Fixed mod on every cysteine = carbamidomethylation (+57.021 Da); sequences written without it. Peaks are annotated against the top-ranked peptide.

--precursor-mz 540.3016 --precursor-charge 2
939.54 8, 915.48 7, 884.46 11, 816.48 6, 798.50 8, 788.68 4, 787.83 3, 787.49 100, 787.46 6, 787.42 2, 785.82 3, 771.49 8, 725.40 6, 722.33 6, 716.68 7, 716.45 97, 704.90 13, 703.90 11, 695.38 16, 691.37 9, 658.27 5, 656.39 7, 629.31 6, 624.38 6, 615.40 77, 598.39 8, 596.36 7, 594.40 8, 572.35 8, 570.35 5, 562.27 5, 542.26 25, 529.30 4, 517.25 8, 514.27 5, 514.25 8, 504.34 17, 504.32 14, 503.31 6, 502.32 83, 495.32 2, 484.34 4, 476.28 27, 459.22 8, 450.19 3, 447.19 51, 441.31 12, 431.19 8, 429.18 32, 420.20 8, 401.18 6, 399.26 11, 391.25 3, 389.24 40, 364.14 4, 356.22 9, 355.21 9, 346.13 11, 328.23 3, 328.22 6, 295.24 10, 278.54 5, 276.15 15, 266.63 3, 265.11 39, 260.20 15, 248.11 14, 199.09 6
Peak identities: y2 276.15, y3 389.24, y4 502.32, y5 615.40, y6 716.45, y7 787.49, b3 364.14, b6 691.37, b4-H2O 447.19, b8-H2O 915.48, a2 265.11, int TIL 328.22, int ATIL 399.26
Possible peptides:
  EYATILLEK - secure
PTMs: none
Elemental formula: C50H82N10O16
Share of listed intensity explained: 54%
Backbone bonds with an ion: 6 of 8
Observed mass: 1078.589 Da
Termini: one end was not made by the enzyme
Stretches of unproven order: E1-Y2, E8-K9

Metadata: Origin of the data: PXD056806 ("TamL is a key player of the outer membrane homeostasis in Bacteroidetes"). Sampled organism(s): Flavobacterium johnsoniae. Conditions of this sample: medium: CYE medium. Enzyme used for proteolysis: trypsin. The mass spectrometer was timsTOF Pro.